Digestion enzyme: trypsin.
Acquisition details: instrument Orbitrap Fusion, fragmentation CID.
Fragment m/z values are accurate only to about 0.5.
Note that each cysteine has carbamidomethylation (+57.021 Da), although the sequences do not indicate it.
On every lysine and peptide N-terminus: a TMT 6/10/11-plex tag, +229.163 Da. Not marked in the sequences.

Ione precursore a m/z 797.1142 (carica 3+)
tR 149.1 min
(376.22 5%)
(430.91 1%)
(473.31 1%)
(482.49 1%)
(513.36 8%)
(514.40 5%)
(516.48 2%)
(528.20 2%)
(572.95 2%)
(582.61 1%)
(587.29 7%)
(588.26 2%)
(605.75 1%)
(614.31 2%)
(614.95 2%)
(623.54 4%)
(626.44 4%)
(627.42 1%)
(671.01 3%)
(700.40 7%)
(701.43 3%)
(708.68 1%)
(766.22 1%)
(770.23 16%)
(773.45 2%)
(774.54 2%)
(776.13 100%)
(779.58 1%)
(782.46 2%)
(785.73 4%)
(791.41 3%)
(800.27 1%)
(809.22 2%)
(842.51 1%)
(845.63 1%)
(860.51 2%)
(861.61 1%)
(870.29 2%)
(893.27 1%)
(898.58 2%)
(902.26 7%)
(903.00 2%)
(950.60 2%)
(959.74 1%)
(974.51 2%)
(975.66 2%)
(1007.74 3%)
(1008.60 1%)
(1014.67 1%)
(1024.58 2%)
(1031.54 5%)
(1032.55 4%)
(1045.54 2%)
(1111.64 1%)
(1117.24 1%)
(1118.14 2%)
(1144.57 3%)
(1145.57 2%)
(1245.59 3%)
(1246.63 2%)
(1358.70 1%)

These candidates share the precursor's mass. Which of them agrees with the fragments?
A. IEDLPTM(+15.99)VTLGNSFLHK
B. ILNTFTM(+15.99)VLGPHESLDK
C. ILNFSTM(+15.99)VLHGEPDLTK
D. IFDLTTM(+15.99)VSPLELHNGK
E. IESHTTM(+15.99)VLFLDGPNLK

Best fit: A
Matched ions (b and y): 22 for A, 7 for B, 4 for C, 6 for D and 12 for E.

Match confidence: secure, 99%
Assignments: 376.22 y1, 513.36 y2, 587.29 b3, 588.26 b3 M+1, 626.44 y3, 627.42 y3 M+1, 671.01 b10-H2O²⁺, 700.40 b4, 701.43 b4 M+1, 773.45 y4, 860.51 y5, 861.61 y5 M+1, 902.26 y14²⁺, 1007.74 b16²⁺, 1031.54 y7, 1032.55 y7 M+1, 1358.70 b10